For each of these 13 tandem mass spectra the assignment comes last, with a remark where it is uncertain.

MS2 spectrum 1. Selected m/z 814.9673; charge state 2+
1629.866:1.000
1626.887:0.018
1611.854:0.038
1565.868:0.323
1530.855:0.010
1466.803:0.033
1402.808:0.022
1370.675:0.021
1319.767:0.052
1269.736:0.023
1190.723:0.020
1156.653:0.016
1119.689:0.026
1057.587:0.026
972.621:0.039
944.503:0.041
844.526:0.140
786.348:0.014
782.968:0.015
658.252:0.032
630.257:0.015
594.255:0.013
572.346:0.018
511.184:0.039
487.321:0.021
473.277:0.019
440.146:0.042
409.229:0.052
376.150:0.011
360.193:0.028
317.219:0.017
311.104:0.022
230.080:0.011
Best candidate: M(+15.99)LVLVLGDLHIPHR
Estimated confidence: high
Molecular formula: C74H125N21O18S
Source protein: Vacuolar protein sorting-associated protein 29 (Vps29, Q9QZ88)
Explained peaks: 360.193 -> b3, 409.229 -> y3, 473.277 -> b4, 572.346 -> b5, 782.968 -> prec-CH4SO++, 944.503 -> y8, 1057.587 -> y9, 1156.653 -> y10, 1269.736 -> y11

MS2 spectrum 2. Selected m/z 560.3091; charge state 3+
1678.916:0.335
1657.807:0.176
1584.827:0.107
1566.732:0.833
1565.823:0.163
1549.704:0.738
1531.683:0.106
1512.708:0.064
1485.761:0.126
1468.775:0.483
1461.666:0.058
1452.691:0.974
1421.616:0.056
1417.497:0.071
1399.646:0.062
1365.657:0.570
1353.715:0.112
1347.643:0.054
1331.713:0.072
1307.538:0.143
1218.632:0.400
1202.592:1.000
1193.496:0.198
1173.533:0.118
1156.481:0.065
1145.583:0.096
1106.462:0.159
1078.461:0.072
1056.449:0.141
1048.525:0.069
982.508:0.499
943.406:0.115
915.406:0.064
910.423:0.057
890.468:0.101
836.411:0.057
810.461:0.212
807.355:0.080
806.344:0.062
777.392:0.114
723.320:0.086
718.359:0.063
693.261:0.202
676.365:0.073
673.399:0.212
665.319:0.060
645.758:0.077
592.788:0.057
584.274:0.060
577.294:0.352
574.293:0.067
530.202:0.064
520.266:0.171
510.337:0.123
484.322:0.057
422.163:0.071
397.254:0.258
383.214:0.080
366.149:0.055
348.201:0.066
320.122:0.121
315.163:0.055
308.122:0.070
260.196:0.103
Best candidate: LPHIIGGSDLVGHHAR
Estimated confidence: very high
Molecular formula: C74H119N25O20
Source protein: Nibrin (Nbn, Q9R207)
Explained peaks: 348.201 -> b3, 383.214 -> y3, 520.266 -> y4, 577.294 -> y5, 676.365 -> y6, 890.468 -> b9, 1048.525 -> y10, 1218.632 -> y12, 1331.713 -> y13, 1468.775 -> y14, 1565.823 -> y15, 1678.916 -> prec

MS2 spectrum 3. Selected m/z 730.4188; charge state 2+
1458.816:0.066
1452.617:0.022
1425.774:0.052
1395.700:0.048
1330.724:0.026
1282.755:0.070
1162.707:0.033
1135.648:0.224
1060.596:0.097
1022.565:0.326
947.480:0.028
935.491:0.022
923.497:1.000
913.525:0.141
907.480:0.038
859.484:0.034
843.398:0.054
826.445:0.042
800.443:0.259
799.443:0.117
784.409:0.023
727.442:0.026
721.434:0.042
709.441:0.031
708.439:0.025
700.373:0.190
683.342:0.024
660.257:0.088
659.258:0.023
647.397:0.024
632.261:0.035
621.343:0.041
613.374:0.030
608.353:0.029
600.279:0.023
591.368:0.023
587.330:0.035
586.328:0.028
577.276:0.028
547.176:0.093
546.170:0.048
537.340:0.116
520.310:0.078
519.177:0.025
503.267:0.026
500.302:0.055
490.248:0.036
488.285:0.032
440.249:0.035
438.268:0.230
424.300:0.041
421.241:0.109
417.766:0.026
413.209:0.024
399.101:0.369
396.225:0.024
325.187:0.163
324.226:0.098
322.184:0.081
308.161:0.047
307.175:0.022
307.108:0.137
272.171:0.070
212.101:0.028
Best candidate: NPLLVPLLYDFR
Estimated confidence: very high
Molecular formula: C71H110N16O17
Source protein: Histone-lysine N-methyltransferase SETDB1 (Setdb1, O88974)
Explained peaks: 212.101 -> b2, 307.175 -> b3-H2O, 308.161 -> b3-NH3, 322.184 -> y2, 324.226 -> PLL internal, 325.187 -> b3, 421.241 -> b4-NH3, 438.268 -> b4, 503.267 -> y8-NH3++, 520.310 -> b5-NH3, 537.340 -> b5, 600.279 -> y4, 826.445 -> y6, 923.497 -> y7, 1022.565 -> y8, 1135.648 -> y9

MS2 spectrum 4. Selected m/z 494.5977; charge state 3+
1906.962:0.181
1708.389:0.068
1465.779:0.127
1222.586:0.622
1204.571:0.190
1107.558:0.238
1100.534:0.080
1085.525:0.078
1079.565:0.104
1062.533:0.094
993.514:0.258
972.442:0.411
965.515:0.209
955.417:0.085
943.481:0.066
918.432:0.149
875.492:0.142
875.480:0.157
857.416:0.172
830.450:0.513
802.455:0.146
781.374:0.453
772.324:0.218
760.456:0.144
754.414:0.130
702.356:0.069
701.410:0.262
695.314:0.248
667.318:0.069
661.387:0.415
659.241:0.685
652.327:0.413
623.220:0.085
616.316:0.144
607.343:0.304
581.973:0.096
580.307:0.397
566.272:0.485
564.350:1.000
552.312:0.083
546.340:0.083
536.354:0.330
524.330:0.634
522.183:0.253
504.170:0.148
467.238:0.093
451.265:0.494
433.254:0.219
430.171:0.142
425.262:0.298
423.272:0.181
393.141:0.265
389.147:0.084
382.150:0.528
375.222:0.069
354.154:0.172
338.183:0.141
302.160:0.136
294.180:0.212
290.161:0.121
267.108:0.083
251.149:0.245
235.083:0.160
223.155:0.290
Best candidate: HISLLHEYNDIK
Estimated confidence: very high
Molecular formula: C67H104N18O20
Source protein: DNA repair protein SWI5 homolog (Swi5, Q8K3D3)
Explained peaks: 223.155 -> a2, 251.149 -> b2, 338.183 -> b3, 375.222 -> y3, 393.141 -> YND internal, 423.272 -> a4, 430.171 -> HEY internal, 433.254 -> b4-H2O, 451.265 -> b4, 522.183 -> EYND internal, 536.354 -> a5, 546.340 -> b5-H2O, 564.350 -> b5, 616.316 -> y10++, 652.327 -> y5, 701.410 -> b6, 781.374 -> y6, 802.455 -> a7, 830.450 -> b7, 918.432 -> y7, 965.515 -> a8, 993.514 -> b8, 1079.565 -> a9, 1107.558 -> b9, 1204.571 -> b10-H2O, 1222.586 -> b10

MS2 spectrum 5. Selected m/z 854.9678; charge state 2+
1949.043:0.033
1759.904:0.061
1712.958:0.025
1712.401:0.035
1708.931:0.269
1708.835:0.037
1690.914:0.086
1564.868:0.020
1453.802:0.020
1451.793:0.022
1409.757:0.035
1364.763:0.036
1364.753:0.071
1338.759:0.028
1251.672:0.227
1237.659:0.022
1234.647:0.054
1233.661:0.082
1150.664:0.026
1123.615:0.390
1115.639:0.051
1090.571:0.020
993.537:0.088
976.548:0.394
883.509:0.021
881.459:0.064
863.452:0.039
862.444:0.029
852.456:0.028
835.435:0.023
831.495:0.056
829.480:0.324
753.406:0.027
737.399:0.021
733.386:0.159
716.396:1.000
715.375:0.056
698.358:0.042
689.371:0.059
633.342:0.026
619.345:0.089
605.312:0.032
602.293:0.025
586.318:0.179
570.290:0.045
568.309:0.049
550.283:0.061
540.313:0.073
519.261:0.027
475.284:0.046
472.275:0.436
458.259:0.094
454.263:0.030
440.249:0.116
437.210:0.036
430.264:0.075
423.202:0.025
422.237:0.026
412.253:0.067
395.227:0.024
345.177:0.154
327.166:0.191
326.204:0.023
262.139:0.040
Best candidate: SGISLQFFLPFPIDK
Estimated confidence: very high
Molecular formula: C84H125N17O21
Source protein: X-ray repair cross-complementing protein 5 (Xrcc5, P27641)
Explained peaks: 262.139 -> y2, 327.166 -> b4-H2O, 345.177 -> b4, 423.202 -> QFF internal, 430.264 -> a5, 440.249 -> b5-H2O, 454.263 -> y4-H2O, 458.259 -> b5, 472.275 -> y4, 568.309 -> b6-H2O, 570.290 -> PFPID internal, 586.318 -> b6, 619.345 -> y5, 715.375 -> b7-H2O, 716.396 -> y6, 733.386 -> b7, 829.480 -> y7, 862.444 -> b8-H2O, 976.548 -> y8, 993.537 -> b9, 1123.615 -> y9, 1233.661 -> y10-H2O, 1234.647 -> y10-NH3, 1237.659 -> b11, 1251.672 -> y10, 1364.763 -> y11, 1451.793 -> y12, 1564.868 -> y13, 1708.931 -> prec

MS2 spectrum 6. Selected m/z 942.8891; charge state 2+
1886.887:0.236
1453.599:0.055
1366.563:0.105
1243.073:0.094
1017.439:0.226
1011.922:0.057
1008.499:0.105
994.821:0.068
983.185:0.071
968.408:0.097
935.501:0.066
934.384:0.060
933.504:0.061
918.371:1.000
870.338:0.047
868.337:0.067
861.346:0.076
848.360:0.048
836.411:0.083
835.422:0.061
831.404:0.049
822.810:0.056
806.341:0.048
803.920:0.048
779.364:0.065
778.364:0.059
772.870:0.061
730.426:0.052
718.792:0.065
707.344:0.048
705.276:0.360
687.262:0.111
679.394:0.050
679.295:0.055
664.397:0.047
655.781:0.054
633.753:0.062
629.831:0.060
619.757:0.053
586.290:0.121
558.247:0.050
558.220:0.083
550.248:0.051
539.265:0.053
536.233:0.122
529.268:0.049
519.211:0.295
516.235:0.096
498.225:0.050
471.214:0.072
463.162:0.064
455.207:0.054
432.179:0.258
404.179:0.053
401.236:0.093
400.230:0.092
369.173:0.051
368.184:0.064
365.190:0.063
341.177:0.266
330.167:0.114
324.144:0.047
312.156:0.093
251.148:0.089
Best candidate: (+42.01)-M(+15.99)ELSGEYVGC(+57.02)DGEPQR
Estimated confidence: very high
Molecular formula: C76H117N21O31S2
Explained peaks: 312.156 -> ELS-H2O internal, 330.167 -> ELS internal, 400.230 -> y3, 404.179 -> a3, 432.179 -> b3, 519.211 -> b4, 529.268 -> y4, 558.220 -> b5-H2O, 586.290 -> y5, 687.262 -> b6-H2O, 705.276 -> b6, 718.792 -> y13-NH3++, 848.360 -> y15++, 861.346 -> y7, 868.337 -> b7, 918.371 -> y8, 1017.439 -> y9, 1366.563 -> y12, 1453.599 -> y13

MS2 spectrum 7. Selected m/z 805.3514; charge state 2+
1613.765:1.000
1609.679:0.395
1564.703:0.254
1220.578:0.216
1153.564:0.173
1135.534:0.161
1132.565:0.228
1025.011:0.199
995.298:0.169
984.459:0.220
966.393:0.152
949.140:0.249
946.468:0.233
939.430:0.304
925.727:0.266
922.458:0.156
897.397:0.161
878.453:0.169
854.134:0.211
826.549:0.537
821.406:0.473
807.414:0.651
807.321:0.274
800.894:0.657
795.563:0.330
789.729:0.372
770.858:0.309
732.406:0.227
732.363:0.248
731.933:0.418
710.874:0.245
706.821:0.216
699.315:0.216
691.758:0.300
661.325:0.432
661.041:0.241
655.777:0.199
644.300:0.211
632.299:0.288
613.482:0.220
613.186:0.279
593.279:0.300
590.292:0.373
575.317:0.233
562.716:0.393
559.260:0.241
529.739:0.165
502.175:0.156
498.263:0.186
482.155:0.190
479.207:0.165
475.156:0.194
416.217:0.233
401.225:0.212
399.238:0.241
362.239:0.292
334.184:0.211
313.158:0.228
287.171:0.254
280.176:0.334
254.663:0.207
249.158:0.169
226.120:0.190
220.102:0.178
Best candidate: NQAIYAAVDDGDASAE
Estimated confidence: high
Molecular formula: C66H100N18O29
Source protein: Lariat debranching enzyme (Dbr1, Q923B1)
Explained peaks: 590.292 -> b5, 644.300 -> b6-NH3, 661.325 -> b6, 732.363 -> b7, 946.468 -> b9

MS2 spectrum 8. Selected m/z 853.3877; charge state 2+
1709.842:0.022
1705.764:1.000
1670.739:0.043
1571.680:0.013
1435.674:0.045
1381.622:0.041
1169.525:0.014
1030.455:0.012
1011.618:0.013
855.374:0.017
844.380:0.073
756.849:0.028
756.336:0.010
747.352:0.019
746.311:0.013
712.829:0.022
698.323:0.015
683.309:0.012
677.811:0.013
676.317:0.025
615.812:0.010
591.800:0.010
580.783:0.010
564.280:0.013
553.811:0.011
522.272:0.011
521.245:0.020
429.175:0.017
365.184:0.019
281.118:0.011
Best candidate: GHSASVHSFAFSNDSR
Estimated confidence: low
Explained peaks: 521.245 -> b6-H2O, 676.317 -> b7, 712.829 -> y13++, 747.352 -> y14-H2O++, 756.336 -> y14++, 844.380 -> prec-H2O++, 1030.455 -> y9, 1705.764 -> prec

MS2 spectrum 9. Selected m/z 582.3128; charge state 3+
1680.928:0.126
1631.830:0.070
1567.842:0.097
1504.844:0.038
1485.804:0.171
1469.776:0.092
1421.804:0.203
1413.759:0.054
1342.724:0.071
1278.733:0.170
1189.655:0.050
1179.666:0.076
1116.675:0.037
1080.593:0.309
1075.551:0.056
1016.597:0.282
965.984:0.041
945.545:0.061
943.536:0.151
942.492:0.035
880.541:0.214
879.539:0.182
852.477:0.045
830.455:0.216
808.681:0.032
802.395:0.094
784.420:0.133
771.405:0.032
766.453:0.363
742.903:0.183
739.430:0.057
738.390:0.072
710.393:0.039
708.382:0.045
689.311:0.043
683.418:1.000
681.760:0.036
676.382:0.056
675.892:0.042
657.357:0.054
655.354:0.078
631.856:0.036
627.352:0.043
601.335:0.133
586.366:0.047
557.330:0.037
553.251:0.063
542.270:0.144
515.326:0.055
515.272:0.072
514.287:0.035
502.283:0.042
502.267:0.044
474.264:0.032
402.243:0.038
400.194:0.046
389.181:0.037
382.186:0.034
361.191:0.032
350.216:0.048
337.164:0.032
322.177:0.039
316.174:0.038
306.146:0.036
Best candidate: LM(+15.99)AAYVHLM(+15.99)PALVQR
Estimated confidence: very high
Molecular formula: C78H129N21O20S2
Explained peaks: 306.146 -> AAY internal, 350.216 -> VHL internal, 400.194 -> YVH internal, 402.243 -> y3, 502.267 -> b5-CH4SO, 515.326 -> y4, 586.366 -> y5, 601.335 -> b6-CH4SO, 683.418 -> y6, 738.390 -> b7-CH4SO, 742.903 -> y13++, 766.453 -> y7-CH4SO, 802.395 -> b7, 830.455 -> y7, 879.539 -> y8-CH4SO, 943.536 -> y8, 1016.597 -> y9-CH4SO, 1080.593 -> y9, 1179.666 -> y10, 1278.733 -> y11-CH4SO, 1342.724 -> y11, 1413.759 -> y12, 1567.842 -> y14-CH4SO, 1631.830 -> y14

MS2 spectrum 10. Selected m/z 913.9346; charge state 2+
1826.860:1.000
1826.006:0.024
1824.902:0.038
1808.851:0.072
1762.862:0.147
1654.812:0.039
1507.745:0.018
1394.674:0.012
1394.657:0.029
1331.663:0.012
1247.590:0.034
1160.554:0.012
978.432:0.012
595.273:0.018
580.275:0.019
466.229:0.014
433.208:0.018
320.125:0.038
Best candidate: GDFLFSSDHLIEM(+15.99)ATK
Estimated confidence: high
Molecular formula: C81H123N19O27S
Source protein: Unconventional myosin-Ib (Myo1b, P46735)
Explained peaks: 320.125 -> b3, 433.208 -> b4, 466.229 -> y4, 580.275 -> b5, 595.273 -> y5, 1160.554 -> y10, 1247.590 -> y11, 1394.657 -> y12, 1507.745 -> y13, 1654.812 -> y14, 1826.860 -> prec

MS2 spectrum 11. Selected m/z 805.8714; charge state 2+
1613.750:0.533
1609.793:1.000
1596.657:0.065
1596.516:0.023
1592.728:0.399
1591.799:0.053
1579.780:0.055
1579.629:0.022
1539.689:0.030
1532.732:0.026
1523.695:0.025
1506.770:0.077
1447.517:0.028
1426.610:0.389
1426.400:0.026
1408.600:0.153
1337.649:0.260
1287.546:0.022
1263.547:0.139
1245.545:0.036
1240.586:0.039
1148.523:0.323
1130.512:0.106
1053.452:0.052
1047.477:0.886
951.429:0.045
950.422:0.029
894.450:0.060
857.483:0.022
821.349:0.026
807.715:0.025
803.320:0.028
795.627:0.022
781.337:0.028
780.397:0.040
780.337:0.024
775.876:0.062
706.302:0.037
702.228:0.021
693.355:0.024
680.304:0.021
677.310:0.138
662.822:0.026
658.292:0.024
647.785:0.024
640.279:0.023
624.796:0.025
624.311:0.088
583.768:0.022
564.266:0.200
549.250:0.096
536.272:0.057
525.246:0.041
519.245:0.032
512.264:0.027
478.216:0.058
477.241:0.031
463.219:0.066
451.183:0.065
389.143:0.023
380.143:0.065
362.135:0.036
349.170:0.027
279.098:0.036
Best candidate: AIYDTPC(+57.02)IQAESDK
Estimated confidence: very high
Molecular formula: C68H107N17O26S
Source protein: 26S proteasome non-ATPase regulatory subunit 12 (Psmd12, Q9D8W5)
Explained peaks: 279.098 -> YD internal, 349.170 -> y3, 362.135 -> YDT-H2O internal, 380.143 -> YDT internal, 463.219 -> b4, 478.216 -> y4, 536.272 -> a5, 549.250 -> y5, 564.266 -> b5, 677.310 -> y6, 821.349 -> b7, 950.422 -> y8, 1047.477 -> y9, 1130.512 -> y10-H2O, 1148.523 -> y10, 1245.545 -> b11-NH3, 1263.547 -> y11, 1408.600 -> y12-H2O, 1426.610 -> y12, 1539.689 -> y13

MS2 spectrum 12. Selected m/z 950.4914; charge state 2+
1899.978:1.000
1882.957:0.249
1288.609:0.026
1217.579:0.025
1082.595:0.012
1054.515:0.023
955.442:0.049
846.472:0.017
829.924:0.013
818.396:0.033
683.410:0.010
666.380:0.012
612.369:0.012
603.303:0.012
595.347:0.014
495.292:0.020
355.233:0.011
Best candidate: QILSAVAYVHSQGYAHR
Estimated confidence: very high
Molecular formula: C85H130N26O24
Source protein: Maternal embryonic leucine zipper kinase (Melk, Q61846)
Explained peaks: 355.233 -> b3, 495.292 -> b5-H2O, 595.347 -> b6-NH3, 603.303 -> y5, 612.369 -> b6, 666.380 -> b7-NH3, 683.410 -> b7, 818.396 -> y7, 829.924 -> y15++, 846.472 -> b8, 955.442 -> y8, 1054.515 -> y9, 1082.595 -> b10, 1217.579 -> y10, 1288.609 -> y11, 1899.978 -> prec

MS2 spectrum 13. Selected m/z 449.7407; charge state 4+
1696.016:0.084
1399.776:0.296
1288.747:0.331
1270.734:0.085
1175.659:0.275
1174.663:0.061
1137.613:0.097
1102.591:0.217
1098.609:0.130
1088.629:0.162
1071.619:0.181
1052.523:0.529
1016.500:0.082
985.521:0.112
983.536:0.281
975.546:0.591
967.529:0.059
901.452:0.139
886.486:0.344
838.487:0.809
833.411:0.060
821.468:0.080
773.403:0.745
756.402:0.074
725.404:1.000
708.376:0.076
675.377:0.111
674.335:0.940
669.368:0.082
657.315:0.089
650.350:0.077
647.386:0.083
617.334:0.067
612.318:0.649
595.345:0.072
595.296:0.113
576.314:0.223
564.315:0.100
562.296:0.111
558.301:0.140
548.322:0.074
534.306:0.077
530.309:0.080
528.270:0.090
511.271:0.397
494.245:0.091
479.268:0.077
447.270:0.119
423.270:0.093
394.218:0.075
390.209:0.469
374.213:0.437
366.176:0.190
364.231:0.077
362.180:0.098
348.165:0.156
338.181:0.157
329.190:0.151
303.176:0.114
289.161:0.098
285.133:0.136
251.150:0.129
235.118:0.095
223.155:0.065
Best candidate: YDTQLSLHLLTHAGAR
Estimated confidence: very high
Molecular formula: C79H126N24O24
Source protein: Zinc finger protein 568 (Znf568, E9PYI1)
Explained peaks: 223.155 -> LH-CO internal, 251.150 -> LH internal, 303.176 -> y3, 338.181 -> SLH internal, 364.231 -> LHL internal, 374.213 -> y4, 479.268 -> y9-H2O++, 494.245 -> y5-NH3, 511.271 -> y5, 595.296 -> y6-NH3, 612.318 -> y6, 708.376 -> y7-NH3, 725.404 -> y7, 838.487 -> y8, 975.546 -> y9, 1088.629 -> y10, 1175.659 -> y11, 1270.734 -> y12-H2O, 1288.747 -> y12, 1399.776 -> y13-NH3

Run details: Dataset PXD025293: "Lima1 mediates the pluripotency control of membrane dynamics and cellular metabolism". The material is from Mus musculus. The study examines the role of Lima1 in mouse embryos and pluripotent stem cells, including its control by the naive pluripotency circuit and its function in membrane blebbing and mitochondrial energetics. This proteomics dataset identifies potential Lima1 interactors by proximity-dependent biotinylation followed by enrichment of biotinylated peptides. Digestion was done with trypsin. Instrument of acquisition: timsTOF Pro. Where isotope peaks gave a fragment's charge, it was converted to its singly charged m/z.